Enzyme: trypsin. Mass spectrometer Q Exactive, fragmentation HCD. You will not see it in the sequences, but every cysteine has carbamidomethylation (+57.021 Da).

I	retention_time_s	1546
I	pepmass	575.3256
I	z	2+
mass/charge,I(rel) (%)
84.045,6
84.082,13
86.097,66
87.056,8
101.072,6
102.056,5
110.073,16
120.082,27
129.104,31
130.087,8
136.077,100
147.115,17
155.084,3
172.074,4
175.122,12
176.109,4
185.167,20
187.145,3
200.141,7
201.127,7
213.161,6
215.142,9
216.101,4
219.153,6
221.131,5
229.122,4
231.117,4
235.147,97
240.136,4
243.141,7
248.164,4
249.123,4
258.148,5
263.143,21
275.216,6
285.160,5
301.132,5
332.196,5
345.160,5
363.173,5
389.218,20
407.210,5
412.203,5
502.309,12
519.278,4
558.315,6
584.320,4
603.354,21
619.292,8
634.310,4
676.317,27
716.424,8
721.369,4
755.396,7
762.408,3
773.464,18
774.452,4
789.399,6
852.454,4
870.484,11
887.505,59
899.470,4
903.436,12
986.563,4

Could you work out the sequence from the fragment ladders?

The precursor is at m/z 575.3256, its charge is 2+, and its neutral mass is 1148.637 Da.

From the C-terminus, the y series, with water plus one proton (19.018) as its origin:
y1 147.115: +128.097 = K
y3 332.196: +185.081 = possibly A + N, or G + Q (order not shown)
y4 389.218: +57.022 = G
y5 502.309: +113.091 = L/I
y6 603.354: +101.045 = T
y7 716.424: +113.070 = L/I
y8 773.464: +57.040 = G
y9 887.505: +114.041 = N
y10 986.563: +99.058 = V
From the final y ion to the whole peptide (MH+): 163.08 = Y

Partial sequence: YVNGLTLG<gap 185.081>K. I and L are not distinguished.

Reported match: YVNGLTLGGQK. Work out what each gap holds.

185.081 = GQ (calculated 185.080)
Peptide mass: 1148.619 Da (calculated).

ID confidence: 0.99
Peak annotations: 147.115 y1+, 332.196 y3+, 389.218 y4+, 502.309 y5+, 603.354 y6+, 716.424 y7+, 773.464 y8+, 887.505 y9+, 986.563 y10+, 263.143 b2+, 129.104 y1-H2O+, 130.087 y1-NH3+, 258.148 y2-NH3+, 243.141 y5-NH3++, 870.484 y9-NH3+, 235.147 a2+, 172.074 int(NG), 187.145 int(LT-CO), 215.142 int(LT), 285.160 int(NGL), 84.045 imm(Q-NH3), 84.082 imm(K-NH3), 86.097 imm(L/I), 87.056 imm(N), 101.072 imm(Q), 136.077 imm(Y)